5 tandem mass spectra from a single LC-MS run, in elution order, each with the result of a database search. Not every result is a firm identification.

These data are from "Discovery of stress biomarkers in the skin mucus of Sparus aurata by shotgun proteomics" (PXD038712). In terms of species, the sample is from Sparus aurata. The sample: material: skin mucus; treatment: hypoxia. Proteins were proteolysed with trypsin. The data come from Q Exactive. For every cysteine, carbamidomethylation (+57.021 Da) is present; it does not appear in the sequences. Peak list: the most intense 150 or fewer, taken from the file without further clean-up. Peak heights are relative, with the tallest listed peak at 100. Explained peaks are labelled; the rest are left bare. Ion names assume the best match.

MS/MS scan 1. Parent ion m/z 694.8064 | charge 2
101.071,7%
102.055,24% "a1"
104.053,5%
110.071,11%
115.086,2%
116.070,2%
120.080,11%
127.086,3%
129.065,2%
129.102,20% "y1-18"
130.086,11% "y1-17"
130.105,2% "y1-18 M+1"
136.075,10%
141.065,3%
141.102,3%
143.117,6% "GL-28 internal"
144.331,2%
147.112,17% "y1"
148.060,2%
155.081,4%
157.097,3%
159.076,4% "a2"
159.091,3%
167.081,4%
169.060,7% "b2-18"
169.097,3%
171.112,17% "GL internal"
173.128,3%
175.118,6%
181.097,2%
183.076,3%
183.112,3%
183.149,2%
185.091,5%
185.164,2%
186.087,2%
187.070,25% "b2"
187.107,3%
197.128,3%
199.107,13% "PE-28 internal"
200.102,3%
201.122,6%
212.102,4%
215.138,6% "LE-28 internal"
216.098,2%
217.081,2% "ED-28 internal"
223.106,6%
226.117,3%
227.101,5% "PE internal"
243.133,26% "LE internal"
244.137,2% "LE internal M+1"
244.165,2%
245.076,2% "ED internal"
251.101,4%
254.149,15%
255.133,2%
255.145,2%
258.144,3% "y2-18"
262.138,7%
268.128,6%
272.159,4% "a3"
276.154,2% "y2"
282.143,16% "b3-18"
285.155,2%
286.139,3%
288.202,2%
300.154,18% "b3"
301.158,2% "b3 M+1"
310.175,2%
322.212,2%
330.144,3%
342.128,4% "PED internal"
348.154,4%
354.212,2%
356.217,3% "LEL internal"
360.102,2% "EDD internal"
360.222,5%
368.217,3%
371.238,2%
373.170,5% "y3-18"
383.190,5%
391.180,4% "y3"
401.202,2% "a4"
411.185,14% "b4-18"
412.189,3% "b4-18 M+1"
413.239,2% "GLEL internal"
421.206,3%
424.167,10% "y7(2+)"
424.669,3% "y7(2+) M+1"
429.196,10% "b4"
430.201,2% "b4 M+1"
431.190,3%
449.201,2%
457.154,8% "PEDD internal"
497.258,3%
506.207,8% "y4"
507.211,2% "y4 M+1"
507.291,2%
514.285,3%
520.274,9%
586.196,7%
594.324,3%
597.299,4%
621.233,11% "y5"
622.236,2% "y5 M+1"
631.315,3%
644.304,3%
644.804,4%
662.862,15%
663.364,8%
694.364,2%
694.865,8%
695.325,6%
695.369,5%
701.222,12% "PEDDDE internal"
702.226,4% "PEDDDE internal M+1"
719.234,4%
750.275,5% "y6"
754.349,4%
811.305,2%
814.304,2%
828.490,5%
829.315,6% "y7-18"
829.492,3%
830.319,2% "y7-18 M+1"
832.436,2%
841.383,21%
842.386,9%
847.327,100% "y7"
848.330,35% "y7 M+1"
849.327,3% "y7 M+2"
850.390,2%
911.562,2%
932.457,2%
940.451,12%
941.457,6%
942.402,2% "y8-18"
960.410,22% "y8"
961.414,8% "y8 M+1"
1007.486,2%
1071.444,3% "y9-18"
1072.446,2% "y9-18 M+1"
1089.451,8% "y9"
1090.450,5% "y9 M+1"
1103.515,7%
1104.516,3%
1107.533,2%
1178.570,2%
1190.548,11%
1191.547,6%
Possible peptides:
#1 EGLELPEDDDEK (possible, 45%)
#2 EGLELPEDDEDK (possible, 45%)
Neutral mass: 1387.598 Da

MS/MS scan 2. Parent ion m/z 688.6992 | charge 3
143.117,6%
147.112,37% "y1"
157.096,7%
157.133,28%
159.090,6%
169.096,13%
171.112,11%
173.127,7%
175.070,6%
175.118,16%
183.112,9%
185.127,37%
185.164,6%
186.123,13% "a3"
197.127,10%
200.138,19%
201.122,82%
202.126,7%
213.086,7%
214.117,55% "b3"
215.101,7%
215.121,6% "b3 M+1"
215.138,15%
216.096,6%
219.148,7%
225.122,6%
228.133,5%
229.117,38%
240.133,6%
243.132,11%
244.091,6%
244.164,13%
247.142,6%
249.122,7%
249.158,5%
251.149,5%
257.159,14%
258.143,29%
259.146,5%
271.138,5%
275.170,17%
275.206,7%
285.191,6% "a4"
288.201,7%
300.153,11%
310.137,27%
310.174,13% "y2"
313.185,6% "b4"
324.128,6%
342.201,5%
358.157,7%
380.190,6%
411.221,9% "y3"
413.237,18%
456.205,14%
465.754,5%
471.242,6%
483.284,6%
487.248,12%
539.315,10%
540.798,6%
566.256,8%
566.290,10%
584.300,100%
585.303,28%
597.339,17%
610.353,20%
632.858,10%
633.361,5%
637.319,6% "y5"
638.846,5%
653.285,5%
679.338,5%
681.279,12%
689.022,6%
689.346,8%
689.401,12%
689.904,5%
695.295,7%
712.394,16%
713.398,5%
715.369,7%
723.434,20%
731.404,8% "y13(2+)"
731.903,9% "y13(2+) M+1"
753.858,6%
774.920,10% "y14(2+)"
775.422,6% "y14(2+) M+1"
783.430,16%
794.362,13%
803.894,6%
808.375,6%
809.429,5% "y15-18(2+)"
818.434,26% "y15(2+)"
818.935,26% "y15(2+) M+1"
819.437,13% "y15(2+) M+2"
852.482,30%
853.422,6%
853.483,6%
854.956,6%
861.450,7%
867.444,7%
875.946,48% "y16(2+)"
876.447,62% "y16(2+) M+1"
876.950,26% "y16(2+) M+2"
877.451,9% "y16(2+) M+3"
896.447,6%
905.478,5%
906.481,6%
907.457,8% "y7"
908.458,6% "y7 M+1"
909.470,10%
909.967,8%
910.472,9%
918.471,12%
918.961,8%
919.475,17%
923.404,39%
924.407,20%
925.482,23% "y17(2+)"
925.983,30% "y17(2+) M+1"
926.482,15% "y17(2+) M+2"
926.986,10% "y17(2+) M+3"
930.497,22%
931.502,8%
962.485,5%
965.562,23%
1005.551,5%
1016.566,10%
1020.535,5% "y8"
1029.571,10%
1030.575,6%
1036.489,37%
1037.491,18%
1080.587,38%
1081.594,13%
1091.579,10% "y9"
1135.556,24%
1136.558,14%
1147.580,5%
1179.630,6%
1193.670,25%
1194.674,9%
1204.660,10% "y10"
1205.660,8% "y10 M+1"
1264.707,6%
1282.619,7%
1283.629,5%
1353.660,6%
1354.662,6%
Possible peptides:
#1 GGVVDSSSGLLAIRNPETYK at M+1 (confident, 99%)
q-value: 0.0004 | Neutral mass: 2063.076 Da (M+1 peak) | Residues the ladder does not order: G1-V3, S8-L10, R14-N15, P16-E17

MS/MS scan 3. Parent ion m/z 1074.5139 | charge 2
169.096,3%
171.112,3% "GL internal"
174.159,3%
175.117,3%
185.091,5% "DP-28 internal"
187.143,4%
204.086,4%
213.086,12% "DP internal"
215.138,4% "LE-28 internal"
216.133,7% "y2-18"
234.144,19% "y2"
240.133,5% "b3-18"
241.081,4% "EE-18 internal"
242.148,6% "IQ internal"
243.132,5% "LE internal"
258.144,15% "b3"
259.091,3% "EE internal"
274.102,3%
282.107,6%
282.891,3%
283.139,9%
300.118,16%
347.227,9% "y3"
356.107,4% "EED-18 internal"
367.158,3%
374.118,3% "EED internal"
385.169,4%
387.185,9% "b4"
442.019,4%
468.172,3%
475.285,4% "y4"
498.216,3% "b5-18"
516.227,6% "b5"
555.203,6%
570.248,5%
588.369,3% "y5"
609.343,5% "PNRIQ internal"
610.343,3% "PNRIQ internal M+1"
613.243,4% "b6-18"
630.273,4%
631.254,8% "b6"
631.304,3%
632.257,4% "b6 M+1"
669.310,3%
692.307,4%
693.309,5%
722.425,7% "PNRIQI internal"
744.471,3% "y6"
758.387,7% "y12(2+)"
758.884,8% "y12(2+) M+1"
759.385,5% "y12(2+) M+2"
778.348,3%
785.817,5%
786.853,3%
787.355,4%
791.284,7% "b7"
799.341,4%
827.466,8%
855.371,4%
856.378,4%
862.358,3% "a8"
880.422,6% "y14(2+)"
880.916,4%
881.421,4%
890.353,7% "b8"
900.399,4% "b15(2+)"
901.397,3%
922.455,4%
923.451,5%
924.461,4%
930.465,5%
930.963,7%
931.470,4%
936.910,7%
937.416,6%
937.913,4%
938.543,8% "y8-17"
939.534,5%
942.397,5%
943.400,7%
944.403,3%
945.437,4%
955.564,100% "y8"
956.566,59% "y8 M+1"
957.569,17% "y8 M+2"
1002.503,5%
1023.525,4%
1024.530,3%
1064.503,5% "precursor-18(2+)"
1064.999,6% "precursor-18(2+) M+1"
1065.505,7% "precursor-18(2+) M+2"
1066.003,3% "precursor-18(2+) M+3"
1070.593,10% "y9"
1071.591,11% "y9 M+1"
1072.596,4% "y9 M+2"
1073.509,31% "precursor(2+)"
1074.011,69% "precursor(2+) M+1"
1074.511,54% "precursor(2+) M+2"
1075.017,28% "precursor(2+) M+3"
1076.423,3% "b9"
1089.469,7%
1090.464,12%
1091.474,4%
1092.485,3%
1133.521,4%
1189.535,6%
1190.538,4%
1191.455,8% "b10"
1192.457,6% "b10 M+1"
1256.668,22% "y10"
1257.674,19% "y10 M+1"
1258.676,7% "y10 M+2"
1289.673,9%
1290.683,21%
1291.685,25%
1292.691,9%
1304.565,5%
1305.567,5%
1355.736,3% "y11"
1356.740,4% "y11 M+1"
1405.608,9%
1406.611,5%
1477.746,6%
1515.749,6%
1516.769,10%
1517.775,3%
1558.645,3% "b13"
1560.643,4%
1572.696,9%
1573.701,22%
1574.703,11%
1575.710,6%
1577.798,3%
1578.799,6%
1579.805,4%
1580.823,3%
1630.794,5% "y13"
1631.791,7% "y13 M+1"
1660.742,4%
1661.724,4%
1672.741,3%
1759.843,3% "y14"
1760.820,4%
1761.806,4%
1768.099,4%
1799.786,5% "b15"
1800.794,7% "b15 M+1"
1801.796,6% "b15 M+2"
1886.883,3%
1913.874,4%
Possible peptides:
#1 SGLEEDCVWDPNRIQISK at M+2 (confident, 99%)
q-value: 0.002 | Neutral mass: 2147.013 Da (M+2 peak) | Residues the ladder does not order: S1-L3, P11-N12, S17-K18

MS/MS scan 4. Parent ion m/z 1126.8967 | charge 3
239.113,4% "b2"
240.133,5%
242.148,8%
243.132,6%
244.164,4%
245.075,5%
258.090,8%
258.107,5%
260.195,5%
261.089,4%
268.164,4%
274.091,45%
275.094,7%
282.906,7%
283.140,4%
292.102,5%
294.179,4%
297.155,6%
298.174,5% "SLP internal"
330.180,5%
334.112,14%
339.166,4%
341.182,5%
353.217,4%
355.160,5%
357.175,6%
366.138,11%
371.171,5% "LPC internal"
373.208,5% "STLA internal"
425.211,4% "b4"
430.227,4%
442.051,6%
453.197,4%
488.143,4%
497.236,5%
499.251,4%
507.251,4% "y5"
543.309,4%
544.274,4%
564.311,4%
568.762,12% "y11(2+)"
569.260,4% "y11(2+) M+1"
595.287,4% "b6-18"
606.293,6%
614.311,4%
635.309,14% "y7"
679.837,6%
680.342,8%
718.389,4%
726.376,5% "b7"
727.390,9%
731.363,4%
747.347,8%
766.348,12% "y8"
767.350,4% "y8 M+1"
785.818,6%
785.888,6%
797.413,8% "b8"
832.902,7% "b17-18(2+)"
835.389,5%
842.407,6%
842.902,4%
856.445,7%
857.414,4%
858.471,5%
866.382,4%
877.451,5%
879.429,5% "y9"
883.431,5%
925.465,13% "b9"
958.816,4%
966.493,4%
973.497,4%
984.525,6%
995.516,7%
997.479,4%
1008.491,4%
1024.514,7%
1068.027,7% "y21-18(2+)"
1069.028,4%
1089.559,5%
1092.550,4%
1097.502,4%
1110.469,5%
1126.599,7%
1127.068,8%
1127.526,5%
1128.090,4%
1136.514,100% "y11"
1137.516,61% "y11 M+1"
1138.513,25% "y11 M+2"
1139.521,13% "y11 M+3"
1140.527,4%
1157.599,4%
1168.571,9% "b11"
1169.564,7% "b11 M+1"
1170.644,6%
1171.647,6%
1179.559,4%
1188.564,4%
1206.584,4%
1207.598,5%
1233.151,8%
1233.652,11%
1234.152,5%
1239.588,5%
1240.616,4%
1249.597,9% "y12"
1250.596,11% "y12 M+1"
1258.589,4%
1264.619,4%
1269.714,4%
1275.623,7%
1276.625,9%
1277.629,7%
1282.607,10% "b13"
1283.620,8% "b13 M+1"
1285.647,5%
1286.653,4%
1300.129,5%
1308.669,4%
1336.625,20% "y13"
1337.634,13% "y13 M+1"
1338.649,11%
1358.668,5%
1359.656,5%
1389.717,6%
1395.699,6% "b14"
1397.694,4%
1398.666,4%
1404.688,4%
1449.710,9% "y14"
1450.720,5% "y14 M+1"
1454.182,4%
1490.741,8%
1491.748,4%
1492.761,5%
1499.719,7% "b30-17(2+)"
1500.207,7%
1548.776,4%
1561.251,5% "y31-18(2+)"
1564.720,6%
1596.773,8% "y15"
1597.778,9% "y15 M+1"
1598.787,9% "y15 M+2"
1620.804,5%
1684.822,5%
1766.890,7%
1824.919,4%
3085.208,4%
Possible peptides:
#1 THSVSTLAQGWGGIGTEVFLSLPCIMGASGSTR at M+1 (confident, 99%)
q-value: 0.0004 | Neutral mass: 3377.668 Da (M+1 peak) | Residues the ladder does not order: T1-H2, S3-V4, S5-L7, G10-W11, G15-V18, P23-C24, G27-A28, S29-R33

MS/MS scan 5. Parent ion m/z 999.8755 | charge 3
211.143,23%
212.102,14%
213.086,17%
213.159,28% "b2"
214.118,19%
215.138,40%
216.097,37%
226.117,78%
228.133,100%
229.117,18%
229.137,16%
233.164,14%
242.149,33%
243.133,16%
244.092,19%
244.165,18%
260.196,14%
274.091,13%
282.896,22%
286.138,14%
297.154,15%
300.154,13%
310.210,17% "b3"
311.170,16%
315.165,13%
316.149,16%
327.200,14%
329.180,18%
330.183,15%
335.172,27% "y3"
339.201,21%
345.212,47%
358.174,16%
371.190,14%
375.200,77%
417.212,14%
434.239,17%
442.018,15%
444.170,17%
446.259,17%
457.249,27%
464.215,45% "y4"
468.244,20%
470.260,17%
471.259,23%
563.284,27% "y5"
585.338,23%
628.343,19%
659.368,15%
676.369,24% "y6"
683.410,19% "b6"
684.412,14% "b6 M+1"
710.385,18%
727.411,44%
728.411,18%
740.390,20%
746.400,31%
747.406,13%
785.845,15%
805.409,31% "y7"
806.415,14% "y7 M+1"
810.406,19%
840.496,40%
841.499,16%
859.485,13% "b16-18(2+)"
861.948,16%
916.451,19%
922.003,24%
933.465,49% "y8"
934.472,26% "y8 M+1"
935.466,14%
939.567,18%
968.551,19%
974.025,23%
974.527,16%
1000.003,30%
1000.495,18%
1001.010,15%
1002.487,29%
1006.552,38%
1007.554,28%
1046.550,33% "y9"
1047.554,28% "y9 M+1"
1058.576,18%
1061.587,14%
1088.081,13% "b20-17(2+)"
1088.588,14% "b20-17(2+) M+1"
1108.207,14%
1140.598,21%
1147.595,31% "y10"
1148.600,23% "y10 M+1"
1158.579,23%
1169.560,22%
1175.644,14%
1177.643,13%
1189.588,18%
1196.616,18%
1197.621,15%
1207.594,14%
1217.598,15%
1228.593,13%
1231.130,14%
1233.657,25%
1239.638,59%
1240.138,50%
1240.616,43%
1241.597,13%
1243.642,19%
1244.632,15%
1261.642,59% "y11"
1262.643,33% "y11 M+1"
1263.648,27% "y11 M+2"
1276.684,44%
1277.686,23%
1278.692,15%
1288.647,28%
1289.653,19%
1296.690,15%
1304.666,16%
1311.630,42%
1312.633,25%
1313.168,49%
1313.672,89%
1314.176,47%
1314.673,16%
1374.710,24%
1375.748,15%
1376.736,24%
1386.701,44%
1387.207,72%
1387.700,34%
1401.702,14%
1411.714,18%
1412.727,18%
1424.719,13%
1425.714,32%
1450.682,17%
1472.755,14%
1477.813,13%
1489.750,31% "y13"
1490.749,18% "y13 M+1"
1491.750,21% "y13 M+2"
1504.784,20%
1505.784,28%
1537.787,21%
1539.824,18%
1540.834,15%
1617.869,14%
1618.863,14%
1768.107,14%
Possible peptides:
#1 VLPPYIRVIQGDGVDINTLQEIVEGMK at M+1 (probable, 95%)
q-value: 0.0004 | Neutral mass: 2996.605 Da (M+1 peak) | Residues the ladder does not order: V1-L2, P4-I6, R7-V14, D15-I16, G25-K27